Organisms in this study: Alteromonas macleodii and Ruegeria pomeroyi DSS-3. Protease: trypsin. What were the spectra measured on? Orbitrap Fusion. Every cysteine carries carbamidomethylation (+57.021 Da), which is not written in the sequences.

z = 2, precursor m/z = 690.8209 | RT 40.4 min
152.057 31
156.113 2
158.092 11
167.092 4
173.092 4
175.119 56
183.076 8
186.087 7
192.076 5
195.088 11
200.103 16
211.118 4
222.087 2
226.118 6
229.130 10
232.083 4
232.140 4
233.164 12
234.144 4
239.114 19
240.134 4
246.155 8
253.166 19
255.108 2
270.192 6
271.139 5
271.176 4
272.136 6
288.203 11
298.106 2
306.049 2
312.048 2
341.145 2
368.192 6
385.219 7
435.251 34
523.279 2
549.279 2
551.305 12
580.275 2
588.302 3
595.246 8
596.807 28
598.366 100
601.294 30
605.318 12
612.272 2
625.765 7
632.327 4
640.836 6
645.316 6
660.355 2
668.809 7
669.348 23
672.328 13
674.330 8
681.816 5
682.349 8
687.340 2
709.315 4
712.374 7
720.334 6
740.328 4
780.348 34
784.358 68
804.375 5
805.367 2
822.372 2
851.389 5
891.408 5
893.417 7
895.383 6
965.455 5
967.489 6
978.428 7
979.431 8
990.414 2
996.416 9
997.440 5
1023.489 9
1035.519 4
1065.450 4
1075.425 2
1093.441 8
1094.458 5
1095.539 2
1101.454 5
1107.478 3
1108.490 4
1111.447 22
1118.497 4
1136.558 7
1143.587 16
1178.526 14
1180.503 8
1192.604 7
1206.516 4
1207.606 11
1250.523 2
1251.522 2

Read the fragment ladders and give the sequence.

For the precursor at m/z 690.8209 in charge state 2+, the neutral mass is 1379.627 Da.

Here is the y series, read from the C-terminus and starting from water plus a proton (19.018):
y1 175.119: +156.101 = R
y2 288.203: +113.084 = L/I
y4 549.279: +261.076 = a gap that fits C(+57.02) + T, or M(+15.99) + N (order open)
y5 709.315: +160.036 = C(+57.02)
y6 780.348: +71.033 = A
y7 895.383: +115.035 = D
y8 996.416: +101.033 = T
y9 1111.447: +115.031 = D
Gap between the last y ion and the whole peptide (MH+): 269.19 = a gap that fits L/I + R (order open)

b fragments, read from the N-terminus, starting with one proton (1.007):
b2 270.192: +269.185 = a gap that fits L/I + R (order open)
b3 385.219: +115.027 = D
b5 601.294: +216.075 = a gap that fits D + T, or E + S (order open)
b6 672.328: +71.034 = A
b 1093.441: +421.113 = unidentified residues
b 1206.516: +113.075 = L/I
Between the last b ion and the whole peptide (MH+ - H2O): 156.11 = R

From these steps alone: {269.185}DTDAC{261.076}LR. Each L may be isoleucine.

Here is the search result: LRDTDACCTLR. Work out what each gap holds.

269.185: LR, 269.185 by calculation
261.076: C[Carbamidomethyl]T, 261.078 by calculation
The whole peptide comes to 1379.629 Da, against 1379.627 measured.

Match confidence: 0.99
Fragment matches:
- 175.119: y1
- 288.203: y2
- 549.279: y4
- 709.315: y5
- 780.348: y6
- 895.383: y7
- 996.416: y8
- 1111.447: y9
- 270.192: b2
- 385.219: b3
- 601.294: b5
- 672.328: b6
- 1093.441: b9
- 1206.516: b10
- 158.092: y1-NH3
- 271.176: y2-NH3
- 1250.523: y10-NH3
- 625.765: y10-NH3(2+)
- 253.166: b2-NH3
- 368.192: b3-NH3
- 1075.425: b9-H2O
- 595.246: b10-NH3(2+)
- 1065.450: a9
- 1178.526: a10
- 681.816: prec-H2O(2+)
- 1251.522: y10-NH3 iso1